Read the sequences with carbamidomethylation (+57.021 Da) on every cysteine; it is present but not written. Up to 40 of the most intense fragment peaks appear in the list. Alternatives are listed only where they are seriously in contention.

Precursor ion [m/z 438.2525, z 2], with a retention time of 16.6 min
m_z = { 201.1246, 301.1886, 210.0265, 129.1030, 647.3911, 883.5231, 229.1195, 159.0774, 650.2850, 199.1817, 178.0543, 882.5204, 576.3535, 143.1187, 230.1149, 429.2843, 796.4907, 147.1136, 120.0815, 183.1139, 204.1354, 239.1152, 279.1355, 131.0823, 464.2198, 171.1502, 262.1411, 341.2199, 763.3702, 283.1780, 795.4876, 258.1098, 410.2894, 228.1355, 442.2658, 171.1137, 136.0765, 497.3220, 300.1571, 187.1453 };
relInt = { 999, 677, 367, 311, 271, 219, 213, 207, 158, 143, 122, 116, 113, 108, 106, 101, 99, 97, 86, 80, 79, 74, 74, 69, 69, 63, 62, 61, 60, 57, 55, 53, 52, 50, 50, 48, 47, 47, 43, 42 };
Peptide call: DLAFKPGK
Conf.: 99%
Modified residues: none
Molecular formula: C41H66N10O11
Error: -0.9 ppm
Bonds covered: 6 of 7
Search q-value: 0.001
Source protein: Peptidase M1 membrane alanine aminopeptidase domain-containing protein (KsCSTR_49530, Q1PVE4)
Residues: 86-93
Taxon: Kuenenia stuttgartiensis
Annotation: 147.11 is y1, 204.14 is y2, 301.19 is y3, 429.28 is y4, 576.35 is y5, 647.39 is y6, 229.12 is b2, 300.16 is b3, 129.10 is y1-H2O, 283.18 is y3-H2O, 201.12 is a2, 120.08 is imm(F)

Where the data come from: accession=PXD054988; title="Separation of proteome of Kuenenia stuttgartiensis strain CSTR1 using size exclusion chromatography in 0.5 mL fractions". The sample was obtained from Candidatus Kuenenia stuttgartensis. Recorded for this sample: run type: fraction series; strain: CSTR1; material: cell extract; extract: size exclusion fraction F17 (0.5 mL); fraction: F17. The peptides result from digestion with trypsin. Spectra were recorded on Orbitrap Fusion using HCD fragmentation.